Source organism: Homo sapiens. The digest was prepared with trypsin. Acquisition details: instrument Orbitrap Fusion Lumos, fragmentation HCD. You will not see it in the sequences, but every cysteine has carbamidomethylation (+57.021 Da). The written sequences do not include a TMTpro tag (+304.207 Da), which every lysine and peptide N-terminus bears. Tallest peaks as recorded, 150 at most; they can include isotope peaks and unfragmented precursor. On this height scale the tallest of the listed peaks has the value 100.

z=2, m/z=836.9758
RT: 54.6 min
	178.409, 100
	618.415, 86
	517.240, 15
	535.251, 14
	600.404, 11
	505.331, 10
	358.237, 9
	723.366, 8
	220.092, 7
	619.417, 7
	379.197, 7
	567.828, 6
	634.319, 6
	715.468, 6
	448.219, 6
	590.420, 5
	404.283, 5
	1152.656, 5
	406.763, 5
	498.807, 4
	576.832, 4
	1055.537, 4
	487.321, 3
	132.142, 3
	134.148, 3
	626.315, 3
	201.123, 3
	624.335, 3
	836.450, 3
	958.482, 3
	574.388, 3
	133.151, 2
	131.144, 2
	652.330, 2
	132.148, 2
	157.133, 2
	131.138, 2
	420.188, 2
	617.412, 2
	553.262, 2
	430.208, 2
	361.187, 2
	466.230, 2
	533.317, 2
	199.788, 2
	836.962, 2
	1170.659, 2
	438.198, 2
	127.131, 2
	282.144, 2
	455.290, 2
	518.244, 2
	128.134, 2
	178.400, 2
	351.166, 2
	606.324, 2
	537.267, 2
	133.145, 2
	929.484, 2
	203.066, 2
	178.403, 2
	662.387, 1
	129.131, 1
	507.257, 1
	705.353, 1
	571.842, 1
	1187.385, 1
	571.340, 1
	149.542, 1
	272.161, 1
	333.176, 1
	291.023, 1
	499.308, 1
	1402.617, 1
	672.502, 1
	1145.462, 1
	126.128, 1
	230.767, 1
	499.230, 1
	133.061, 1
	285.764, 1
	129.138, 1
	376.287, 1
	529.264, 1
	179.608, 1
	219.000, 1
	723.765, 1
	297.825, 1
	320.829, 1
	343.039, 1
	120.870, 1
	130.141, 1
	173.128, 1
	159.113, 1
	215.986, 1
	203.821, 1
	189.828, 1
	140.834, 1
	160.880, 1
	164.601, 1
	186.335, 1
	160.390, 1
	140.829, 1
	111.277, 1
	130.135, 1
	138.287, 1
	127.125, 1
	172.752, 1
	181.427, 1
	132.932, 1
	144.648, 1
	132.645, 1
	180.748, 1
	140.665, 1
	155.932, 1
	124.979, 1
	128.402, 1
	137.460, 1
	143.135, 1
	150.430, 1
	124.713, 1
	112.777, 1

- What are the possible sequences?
  1. VTIPPPSSSVAISN | confident

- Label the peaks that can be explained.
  [(220.09, "y2"), (333.18, "y3"), (958.48, "y10"), (1055.54, "y11"), (404.28, "b1"), (505.33, "b2"), (618.42, "b3"), (715.47, "b4"), (1170.66, "b9"), (203.07, "y2-NH3"), (487.32, "b2-H2O"), (600.40, "b3-H2O"), (1152.66, "b9-H2O"), (376.29, "a1"), (590.42, "a3"), (272.16, "internal-AIS"), (282.14, "internal-PPS"), (379.20, "internal-PPPS"), (466.23, "internal-PPPSS"), (529.26, "internal-PSSSVA"), (553.26, "internal-PPPSSS"), (126.13, "tag reporter"), (127.13, "tag reporter"), (127.13, "tag reporter"), (128.13, "tag reporter"), (129.13, "tag reporter"), (129.14, "tag reporter"), (130.14, "tag reporter"), (130.14, "tag reporter"), (131.14, "tag reporter"), (131.14, "tag reporter"), (132.14, "tag reporter"), (132.15, "tag reporter"), (133.15, "tag reporter"), (133.15, "tag reporter"), (134.15, "tag reporter"), (619.42, "b3 M+1")]

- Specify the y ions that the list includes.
  y2, y3, y10 and y11.

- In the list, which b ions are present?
  b1, b2, b3, b4 and b9.

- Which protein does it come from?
  Adaptin ear-binding coat-associated protein 1 (NECAP1, Q8NC96), residues 195 to 208.